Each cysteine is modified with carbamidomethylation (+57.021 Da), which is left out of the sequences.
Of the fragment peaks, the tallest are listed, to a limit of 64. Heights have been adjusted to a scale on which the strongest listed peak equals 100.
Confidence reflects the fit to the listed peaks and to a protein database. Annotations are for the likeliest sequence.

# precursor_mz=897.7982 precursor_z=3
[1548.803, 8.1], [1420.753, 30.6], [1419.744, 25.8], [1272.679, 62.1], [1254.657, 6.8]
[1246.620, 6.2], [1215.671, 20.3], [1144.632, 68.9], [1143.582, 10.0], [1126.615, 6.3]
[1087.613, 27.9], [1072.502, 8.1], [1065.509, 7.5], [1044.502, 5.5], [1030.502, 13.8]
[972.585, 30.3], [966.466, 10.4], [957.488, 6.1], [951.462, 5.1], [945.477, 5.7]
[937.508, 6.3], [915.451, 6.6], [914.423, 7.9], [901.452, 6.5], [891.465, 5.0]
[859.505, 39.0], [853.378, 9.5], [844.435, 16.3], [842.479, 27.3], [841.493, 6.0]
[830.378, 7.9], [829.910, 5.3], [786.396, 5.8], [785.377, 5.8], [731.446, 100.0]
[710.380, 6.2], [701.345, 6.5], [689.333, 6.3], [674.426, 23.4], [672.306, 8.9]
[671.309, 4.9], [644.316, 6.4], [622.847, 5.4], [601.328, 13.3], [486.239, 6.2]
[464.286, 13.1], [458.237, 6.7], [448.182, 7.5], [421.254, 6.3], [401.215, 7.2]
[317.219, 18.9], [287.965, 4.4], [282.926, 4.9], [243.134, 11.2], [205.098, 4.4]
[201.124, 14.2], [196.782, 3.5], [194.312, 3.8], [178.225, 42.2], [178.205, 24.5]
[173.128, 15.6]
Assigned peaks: 317.22 y3; 464.29 y4; 674.43 y6; 731.45 y7; 859.51 y8; 972.59 y9; 1087.61 y10; 1144.63 y11; 1215.67 y12; 1272.68 y13; 1419.74 y14; 710.38 y14++; 1548.80 y15; 201.12 b2; 601.33 b5; 844.44 b7; 901.45 b8; 1030.50 b9; 1143.58 b10; 842.48 y8-NH3; 1126.62 y11-H2O; 701.35 b12-H2O++; 173.13 a2; 205.10 FG internal; 243.13 EL internal; 401.22 SAK[GG] internal; 458.24 SAK[GG]G internal; 1420.75 y14 M+1
Assignment: VTSAK[GG]GWGELEFGAGDLQGPLFGLK, 0.99
Mods: a diglycine remnant of ubiquitin on K5 | Chemical formula: C123H187N31O37 | Monoisotopic mass: 2690.3704 Da | Precursor error: +0.9 ppm | Backbone bonds with an ion: 17 of 24 | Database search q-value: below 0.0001 | Protein: DnaJ homolog subfamily C member 11 (DNAJC11, Q9NVH1) | Position in protein: 202-226 | Observed mass: 2690.373 Da | Order not shown by the fragments: V1-T2, S3-K5, G6-W7, P20-L21, G23-K25

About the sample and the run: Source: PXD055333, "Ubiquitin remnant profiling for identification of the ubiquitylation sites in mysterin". The material is from Homo sapiens. The sample: strain: HEK293T; material: cells; genotype: mysterin RING finger mutant (H4014N) overexpression; extract: K-ε-GG ubiquitin remnant peptide enrichment. The digesting enzyme was trypsin. The mass spectrometer used was Orbitrap Fusion Lumos, with HCD as the fragmentation method.